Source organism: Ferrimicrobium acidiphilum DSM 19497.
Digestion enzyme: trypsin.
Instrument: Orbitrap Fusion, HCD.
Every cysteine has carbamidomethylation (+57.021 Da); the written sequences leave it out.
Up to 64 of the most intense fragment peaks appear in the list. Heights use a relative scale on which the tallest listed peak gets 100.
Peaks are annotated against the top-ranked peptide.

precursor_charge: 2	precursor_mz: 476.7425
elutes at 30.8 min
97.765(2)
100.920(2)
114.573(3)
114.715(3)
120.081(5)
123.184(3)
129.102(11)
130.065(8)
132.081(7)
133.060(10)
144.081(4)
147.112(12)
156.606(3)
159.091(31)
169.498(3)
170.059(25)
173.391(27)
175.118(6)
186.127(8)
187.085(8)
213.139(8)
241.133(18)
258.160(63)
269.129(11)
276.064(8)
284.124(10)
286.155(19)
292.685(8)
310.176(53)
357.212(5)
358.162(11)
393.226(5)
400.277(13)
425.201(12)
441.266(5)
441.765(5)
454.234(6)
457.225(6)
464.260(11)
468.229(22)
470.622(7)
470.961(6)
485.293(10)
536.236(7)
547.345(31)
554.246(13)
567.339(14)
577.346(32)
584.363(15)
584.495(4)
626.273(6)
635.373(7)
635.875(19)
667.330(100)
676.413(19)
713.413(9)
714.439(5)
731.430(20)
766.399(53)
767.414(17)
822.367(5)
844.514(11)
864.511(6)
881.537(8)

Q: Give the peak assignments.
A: y5 = 667.330 | a2 = 258.160 | y2 = 310.176 | y6 = 766.399 | immonium W = 159.091 | precursor-NH3++ = 468.229 | b2 = 286.155 | y4 = 554.246 | y3 = 425.201 | y1 = 147.112 | internal IED = 358.162 | y1-H2O = 129.102 | y4-H2O = 536.236

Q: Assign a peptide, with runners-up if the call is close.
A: WVIEDYK
ID confidence: firm, 99%

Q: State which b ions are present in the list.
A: b2.

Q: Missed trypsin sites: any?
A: Zero missed sites.

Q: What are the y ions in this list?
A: y1, y2, y3, y4, y5 and y6.

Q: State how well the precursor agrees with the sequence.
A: The error is +0.3 ppm, given a calculated m/z of 476.7424.